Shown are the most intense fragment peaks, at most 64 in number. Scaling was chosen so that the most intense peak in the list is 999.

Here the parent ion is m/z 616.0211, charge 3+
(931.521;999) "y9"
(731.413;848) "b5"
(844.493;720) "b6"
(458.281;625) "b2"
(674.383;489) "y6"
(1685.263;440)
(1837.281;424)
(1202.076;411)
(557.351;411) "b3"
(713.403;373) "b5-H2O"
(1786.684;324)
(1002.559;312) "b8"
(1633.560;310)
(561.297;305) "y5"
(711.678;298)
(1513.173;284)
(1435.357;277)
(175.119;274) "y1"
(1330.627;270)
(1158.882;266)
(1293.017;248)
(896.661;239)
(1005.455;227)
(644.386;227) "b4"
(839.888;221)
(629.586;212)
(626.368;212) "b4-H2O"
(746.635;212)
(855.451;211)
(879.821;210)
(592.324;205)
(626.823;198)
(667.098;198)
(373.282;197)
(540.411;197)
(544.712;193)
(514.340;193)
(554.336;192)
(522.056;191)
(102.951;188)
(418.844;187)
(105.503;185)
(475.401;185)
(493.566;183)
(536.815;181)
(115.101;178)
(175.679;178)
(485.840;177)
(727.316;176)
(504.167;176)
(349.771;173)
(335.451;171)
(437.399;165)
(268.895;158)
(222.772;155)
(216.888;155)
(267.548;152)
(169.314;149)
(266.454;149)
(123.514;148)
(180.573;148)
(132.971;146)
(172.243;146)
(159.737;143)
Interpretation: (tmt)-DLVSSLASGLLTIGDR [0.99]
Precursor mass error: +0.2 ppm | Intensity explained: 35% | Backbone bonds with an ion: 10 of 15 | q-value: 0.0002 | Protein: ATP-citrate synthase (MGAL_10B008351, A0A8B6DV70) | Protein positions: 905-920

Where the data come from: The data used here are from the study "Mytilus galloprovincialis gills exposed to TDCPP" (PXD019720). The biological material was derived from Mytilus galloprovincialis. The sample was digested using trypsin. Acquisition was done on LTQ Orbitrap Elite.